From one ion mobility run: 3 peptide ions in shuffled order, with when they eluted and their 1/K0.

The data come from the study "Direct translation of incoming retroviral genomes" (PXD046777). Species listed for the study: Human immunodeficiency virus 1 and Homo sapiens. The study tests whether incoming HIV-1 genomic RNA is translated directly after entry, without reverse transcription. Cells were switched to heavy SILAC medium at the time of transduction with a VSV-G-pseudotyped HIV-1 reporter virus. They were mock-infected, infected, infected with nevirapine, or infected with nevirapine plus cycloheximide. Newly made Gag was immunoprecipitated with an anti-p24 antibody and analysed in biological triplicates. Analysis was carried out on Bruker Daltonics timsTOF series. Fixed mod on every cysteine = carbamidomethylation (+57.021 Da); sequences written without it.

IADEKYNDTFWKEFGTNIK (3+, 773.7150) RT 26.5 min; 1/K0 = 1.016
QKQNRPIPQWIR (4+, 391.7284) RT 12.1 min; 1/K0 = 0.737
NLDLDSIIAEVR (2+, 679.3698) RT 36.3 min; 1/K0 = 0.957